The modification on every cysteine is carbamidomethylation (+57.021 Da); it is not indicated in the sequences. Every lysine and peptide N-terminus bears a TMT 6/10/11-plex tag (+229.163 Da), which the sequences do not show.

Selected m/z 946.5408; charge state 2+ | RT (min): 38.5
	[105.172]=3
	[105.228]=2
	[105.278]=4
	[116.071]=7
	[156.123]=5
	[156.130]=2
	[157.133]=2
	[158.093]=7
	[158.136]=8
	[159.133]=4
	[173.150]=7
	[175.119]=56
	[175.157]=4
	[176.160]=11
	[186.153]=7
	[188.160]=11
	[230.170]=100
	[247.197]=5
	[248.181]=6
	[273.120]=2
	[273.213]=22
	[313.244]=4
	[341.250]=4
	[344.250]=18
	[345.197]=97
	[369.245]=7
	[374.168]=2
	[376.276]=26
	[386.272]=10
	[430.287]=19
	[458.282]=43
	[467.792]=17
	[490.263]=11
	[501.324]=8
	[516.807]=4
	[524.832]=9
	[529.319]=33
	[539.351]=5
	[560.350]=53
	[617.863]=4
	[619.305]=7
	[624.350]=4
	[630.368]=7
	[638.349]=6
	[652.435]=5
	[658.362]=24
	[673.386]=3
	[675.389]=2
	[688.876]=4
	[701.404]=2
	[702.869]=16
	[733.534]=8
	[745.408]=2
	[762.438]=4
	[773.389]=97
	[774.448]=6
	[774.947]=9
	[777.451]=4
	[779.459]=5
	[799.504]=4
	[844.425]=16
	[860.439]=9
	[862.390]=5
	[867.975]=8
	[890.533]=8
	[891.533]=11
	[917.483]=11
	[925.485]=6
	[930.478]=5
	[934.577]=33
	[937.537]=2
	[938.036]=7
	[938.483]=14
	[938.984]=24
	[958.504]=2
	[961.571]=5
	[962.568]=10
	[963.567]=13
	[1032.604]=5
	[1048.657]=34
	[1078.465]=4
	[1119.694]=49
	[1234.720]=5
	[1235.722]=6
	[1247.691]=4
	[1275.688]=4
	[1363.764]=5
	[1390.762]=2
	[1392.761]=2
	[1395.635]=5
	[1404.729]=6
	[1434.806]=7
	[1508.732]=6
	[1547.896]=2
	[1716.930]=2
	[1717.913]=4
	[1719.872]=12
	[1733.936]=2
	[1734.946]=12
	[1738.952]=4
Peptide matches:
1) DLAEDAPW[Dioxidation]KK (prob. 0.90)
Mods: dioxidation on W8
Monoisotopic mass: 1891.0660 Da
Explained intensity: 57%
Backbone bonds with an ion: 8 of 9
Neutral mass: 1891.067 Da
Order taken from the database: P7-W8
Labelled peaks: cleaved tag = 230.17, b5 = 773.39, b1 = 345.20, y5(2+) = 560.35, y5 = 1119.69, b2 = 458.28, y4 = 1048.66, b3 = 529.32, y3-NH3 = 934.58, y1 = 376.28, b4 = 658.36, a2 = 430.29, b6 = 844.43, y9(2+) isotope = 774.95, y2 = 733.53, a3 = 501.32, y8 = 1434.81, a4 = 630.37, p-NH3(2+) = 938.04, y9(2+) = 774.45, y6 isotope = 1235.72, y6 = 1234.72, y7 = 1363.76, y6(2+) = 617.86, y7-H2O(2+) = 673.39, p-H2O(2+) = 937.54, y9 = 1547.90

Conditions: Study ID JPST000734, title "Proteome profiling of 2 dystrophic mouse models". This sample is of Mus musculus origin. Sample conditions: strain: C57BL/6 background; material: tibialis anterior muscle; health: mixed: healthy and Duchenne muscular dystrophy models; time: 16 weeks of age; multiplexed genotypes: wild type, mdx, mdx52 (3 mice each); fraction: IEF fraction 53. Protease: trypsin. Acquisition details: instrument Q Exactive, fragmentation HCD.